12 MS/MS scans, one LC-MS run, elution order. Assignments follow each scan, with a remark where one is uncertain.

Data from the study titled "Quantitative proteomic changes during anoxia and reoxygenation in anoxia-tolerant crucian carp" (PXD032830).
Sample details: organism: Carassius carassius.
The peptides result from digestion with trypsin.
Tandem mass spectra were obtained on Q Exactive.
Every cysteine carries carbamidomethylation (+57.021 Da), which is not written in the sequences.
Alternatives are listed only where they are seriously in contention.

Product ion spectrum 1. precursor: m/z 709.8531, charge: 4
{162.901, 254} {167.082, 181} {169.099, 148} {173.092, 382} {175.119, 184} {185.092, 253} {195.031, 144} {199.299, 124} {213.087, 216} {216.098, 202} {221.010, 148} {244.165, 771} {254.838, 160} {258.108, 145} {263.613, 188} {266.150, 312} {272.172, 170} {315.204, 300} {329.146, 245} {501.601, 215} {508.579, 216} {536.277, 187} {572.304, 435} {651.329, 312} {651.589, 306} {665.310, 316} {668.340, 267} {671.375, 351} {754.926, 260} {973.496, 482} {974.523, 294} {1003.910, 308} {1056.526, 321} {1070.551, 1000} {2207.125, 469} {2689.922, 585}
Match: ATPDASKEQSQKETPPAPSTNVQEAPK
How sure: 0.90
Calculated mass: 2835.3886 Da | Precursor mass error: -1.9 ppm | Explained intensity: 42% | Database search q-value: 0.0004 | Neutral mass: 2835.383 Da
Annotation: 173.092 b2 | 244.165 y2 | 266.150 int PPA | 315.204 y3 | 329.146 int QEA | 572.304 y5 | 668.340 y13^2 | 671.375 y6 | 973.496 y9 | 1070.551 y10

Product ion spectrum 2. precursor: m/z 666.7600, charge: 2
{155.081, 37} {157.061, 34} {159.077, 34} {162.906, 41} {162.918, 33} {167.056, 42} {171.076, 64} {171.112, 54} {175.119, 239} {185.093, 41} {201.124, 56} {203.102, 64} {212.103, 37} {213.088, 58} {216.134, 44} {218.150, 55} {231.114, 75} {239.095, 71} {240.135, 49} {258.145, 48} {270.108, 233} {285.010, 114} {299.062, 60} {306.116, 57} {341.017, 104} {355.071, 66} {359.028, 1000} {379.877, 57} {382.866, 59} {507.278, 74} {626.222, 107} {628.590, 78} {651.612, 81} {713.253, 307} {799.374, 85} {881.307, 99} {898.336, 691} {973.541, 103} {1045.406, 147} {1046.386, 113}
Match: GTEFGQSCCMR
How sure: 0.99
Calculated mass: 1331.5057 Da | Precursor mass error: -0.2 ppm | Explained intensity: 39% | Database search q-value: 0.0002 | Neutral mass: 1331.505 Da
Annotation: 159.077 b2 | 175.119 y1 | 270.108 b3-H2O | 626.222 y4 | 713.253 y5 | 881.307 y7-NH3 | 898.336 y7 | 1045.406 y8

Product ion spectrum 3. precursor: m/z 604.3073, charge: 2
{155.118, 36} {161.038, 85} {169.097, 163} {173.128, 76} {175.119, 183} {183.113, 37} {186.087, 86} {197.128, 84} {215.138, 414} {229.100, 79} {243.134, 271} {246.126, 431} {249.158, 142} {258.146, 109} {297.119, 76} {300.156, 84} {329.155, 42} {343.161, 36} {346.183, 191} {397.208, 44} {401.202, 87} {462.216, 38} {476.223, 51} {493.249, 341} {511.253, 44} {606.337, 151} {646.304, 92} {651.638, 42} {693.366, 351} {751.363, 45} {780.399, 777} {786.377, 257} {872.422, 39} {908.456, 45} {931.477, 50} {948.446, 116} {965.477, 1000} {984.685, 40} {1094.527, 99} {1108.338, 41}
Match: LEGQSSLFGNR
How sure: 0.99
Calculated mass: 1206.5993 Da | Precursor mass error: +0.6 ppm | Explained intensity: 66% | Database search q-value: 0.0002 | Neutral mass: 1206.600 Da
Annotation: 175.119 y1 | 186.087 int GQ | 215.138 a2 | 243.134 b2 | 300.156 b3 | 329.155 y3-NH3 | 346.183 y3 | 476.223 y4-NH3 | 493.249 y4 | 606.337 y5 | 693.366 y6 | 780.399 y7 | 908.456 y8 | 948.446 y9-NH3 | 965.477 y9 | 1094.527 y10

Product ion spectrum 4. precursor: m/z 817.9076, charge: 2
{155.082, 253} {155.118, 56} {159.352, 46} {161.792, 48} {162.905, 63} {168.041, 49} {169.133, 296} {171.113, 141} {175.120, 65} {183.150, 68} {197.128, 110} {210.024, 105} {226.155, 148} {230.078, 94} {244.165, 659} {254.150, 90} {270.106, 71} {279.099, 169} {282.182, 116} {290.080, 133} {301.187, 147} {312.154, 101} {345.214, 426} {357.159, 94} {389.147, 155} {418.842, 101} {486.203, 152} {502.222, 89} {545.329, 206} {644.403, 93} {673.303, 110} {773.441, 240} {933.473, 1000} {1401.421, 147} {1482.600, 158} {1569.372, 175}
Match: GLYDGPVCEVTVTPK
How sure: 0.99
Calculated mass: 1633.8022 Da | Precursor mass error: -0.9 ppm | Explained intensity: 72% | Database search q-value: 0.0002 | Neutral mass: 1633.801 Da
Annotation: 155.082 int GP | 169.133 int PV-CO | 171.113 b2 | 197.128 int PV | 226.155 y2-H2O | 244.165 y2 | 254.150 int GPV | 270.106 int DGP | 279.099 int YD | 290.080 int CE | 345.214 y3 | 357.159 int PVC | 389.147 int VCE | 486.203 int PVCE | 545.329 y5 | 644.403 y6 | 773.441 y7 | 933.473 y8

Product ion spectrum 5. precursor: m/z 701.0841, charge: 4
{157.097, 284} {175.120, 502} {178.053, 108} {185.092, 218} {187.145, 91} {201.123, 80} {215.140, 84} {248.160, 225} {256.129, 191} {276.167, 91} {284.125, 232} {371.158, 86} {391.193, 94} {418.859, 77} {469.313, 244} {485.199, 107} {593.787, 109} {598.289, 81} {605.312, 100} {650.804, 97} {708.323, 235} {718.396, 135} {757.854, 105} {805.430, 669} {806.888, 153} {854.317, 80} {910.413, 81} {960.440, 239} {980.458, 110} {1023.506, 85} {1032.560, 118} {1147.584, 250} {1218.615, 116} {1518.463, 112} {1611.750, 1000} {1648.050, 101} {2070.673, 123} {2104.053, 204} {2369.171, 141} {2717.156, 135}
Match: LDNNEALLGSYPVDDECRIHVTDR
How sure: 0.90
Calculated mass: 2800.3086 Da | Precursor mass error: -0.5 ppm | Explained intensity: 29% | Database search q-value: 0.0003 | Neutral mass: 2800.307 Da
Annotation: 175.120 y1 | 201.123 a2 | 391.193 y3 | 650.804 y10^2 | 708.323 y11^2 | 757.854 y12^2 | 1611.750 y13

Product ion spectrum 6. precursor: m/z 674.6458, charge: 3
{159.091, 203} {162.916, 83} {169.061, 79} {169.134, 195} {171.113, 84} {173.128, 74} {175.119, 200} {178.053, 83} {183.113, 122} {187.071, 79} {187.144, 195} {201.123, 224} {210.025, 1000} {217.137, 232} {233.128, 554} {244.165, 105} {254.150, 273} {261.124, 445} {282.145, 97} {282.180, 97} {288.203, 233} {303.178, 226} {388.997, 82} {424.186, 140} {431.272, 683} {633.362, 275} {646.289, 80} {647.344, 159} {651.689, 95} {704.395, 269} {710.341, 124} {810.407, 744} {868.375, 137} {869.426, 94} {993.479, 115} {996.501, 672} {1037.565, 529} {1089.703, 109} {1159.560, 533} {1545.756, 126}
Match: EGIDSTPYYWYTDQRK
How sure: 0.90
Calculated mass: 2020.9167 Da | Precursor mass error: -0.5 ppm | Explained intensity: 36% | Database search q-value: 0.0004 | Neutral mass: 2020.916 Da
Annotation: 159.091 Imm-W | 169.061 b2-H2O | 187.071 b2 | 282.145 b3-H2O | 424.186 int PYY | 431.272 y3 | 647.344 y5 | 710.341 y10^2 | 810.407 y6 | 996.501 y7 | 1159.560 y8

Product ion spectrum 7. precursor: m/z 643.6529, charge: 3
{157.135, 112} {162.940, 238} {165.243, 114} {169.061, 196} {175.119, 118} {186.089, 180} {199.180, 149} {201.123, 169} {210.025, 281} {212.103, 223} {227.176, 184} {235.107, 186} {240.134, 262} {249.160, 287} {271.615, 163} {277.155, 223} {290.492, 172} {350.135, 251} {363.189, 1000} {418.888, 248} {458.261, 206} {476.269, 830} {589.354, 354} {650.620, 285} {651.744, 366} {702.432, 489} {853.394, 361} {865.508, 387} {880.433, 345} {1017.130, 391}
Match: GQKCEFQDAYLLLSEK
How sure: 0.90
Calculated mass: 1927.9350 Da | Precursor mass error: +1.0 ppm | Explained intensity: 58% | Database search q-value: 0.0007 | Neutral mass: 1927.937 Da
Annotation: 169.061 b2-NH3 | 186.089 b2 | 199.180 int LL-CO | 201.123 int LS | 227.176 int LL | 235.107 int AY | 249.160 int YL-CO | 277.155 int YL | 350.135 int DAY | 363.189 y3 | 458.261 y4-H2O | 476.269 y4 | 589.354 y5 | 702.432 y6 | 865.508 y7

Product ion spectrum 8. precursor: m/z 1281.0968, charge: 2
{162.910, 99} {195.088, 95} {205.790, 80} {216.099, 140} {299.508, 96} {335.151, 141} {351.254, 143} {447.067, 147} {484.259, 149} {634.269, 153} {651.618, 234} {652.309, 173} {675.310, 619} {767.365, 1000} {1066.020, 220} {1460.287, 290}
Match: SQLEGHSTQNLQQVEDWFVCR
How sure: 0.60
Neutral mass: 2560.179 Da
Annotation: 195.088 int GH | 216.099 b2 | 335.151 y2 | 652.309 b6 | 675.310 y10-NH3^2 | 767.365 y5

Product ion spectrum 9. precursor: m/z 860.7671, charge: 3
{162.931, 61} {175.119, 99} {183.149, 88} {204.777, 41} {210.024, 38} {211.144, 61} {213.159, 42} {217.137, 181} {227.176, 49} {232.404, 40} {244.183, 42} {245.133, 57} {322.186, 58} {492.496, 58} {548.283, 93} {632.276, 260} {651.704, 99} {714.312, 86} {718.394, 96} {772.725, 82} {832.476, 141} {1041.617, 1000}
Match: MIADDHSLNHEYLPILGLPEFR
How sure: 0.90
Calculated mass: 2579.2842 Da | Precursor mass error: -1.8 ppm | Explained intensity: 74% | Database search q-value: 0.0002 | Neutral mass: 2579.279 Da
Annotation: 175.119 y1 | 183.149 int LP-CO | 211.144 int LP | 217.137 a2 | 227.176 int IL | 245.133 b2 | 322.186 y2 | 548.283 y4 | 632.276 b11^2 | 718.394 y6 | 1041.617 y9

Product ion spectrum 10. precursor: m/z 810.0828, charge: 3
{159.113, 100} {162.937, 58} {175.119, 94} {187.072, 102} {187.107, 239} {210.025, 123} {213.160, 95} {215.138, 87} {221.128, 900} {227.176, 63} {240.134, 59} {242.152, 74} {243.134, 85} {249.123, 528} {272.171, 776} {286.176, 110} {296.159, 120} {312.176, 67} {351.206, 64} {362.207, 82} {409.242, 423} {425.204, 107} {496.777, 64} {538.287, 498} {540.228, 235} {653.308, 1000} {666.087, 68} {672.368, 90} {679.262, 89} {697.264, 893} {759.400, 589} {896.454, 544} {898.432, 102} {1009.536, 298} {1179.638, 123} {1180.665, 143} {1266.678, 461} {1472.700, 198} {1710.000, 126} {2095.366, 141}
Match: TFLEGEGVESISGIIHSSLAEPR
How sure: 0.90
Calculated mass: 2427.2282 Da | Precursor mass error: -0.7 ppm | Explained intensity: 48% | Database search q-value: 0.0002 | Neutral mass: 2427.227 Da
Annotation: 175.119 y1 | 187.072 int EG | 215.138 int LE-CO | 221.128 a2 | 227.176 int II | 243.134 int LE | 249.123 b2 | 272.171 y2 | 362.207 b3 | 672.368 y6 | 759.400 y7 | 896.454 y8 | 1009.536 y9 | 1179.638 y11 | 1266.678 y12

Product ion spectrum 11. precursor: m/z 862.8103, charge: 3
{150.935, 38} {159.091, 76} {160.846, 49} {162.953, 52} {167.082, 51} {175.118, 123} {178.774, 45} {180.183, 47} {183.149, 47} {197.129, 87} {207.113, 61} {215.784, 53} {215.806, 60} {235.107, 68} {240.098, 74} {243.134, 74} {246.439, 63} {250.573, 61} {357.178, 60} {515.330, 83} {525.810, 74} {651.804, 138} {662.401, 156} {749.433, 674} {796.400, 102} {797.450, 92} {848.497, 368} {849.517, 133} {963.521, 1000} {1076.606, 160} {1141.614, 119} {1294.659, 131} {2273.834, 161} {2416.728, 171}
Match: KLENLQALTELEQLDVSFNLLR
How sure: 0.90
Calculated mass: 2585.4065 Da | Precursor mass error: +1.0 ppm | Explained intensity: 64% | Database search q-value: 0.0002 | Neutral mass: 2585.409 Da
Annotation: 175.118 y1 | 207.113 int SF-CO | 235.107 int SF | 243.134 int LE | 357.178 int LEN | 515.330 y4 | 662.401 y5 | 749.433 y6 | 797.450 b7 | 848.497 y7 | 963.521 y8 | 1076.606 y9 | 1141.614 b20-NH3^2

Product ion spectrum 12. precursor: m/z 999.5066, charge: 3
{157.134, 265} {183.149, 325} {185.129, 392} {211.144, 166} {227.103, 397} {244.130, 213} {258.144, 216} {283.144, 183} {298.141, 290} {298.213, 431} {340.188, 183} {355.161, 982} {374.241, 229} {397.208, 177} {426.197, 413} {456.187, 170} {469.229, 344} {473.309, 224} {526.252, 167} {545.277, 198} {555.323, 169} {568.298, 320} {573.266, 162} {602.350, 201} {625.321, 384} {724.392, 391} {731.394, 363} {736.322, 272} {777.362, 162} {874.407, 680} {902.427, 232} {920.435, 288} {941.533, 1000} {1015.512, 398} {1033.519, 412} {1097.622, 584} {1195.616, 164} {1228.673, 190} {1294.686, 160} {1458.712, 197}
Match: AILAGEYDALPEQAFYM(+15.99)VGPIEEVVQK
How sure: 0.75
Close rivals: AILAGEYDALP(+15.99)EQAFYMVGPIEEVVQK [0.15]
Neutral mass: 2995.498 Da
Annotation (best match): 157.134 a2 | 185.129 b2 | 258.144 y2-NH3 | 298.213 b3 | 340.188 int LPE | 355.161 int PEQ | 374.241 y3 | 397.208 int DALP | 426.197 int PEQA | 469.229 int PIEE | 473.309 y4 | 568.298 int PIEEV | 573.266 int PEQAF | 602.350 y5 | 731.394 y6 | 941.533 y8 | 1097.622 y10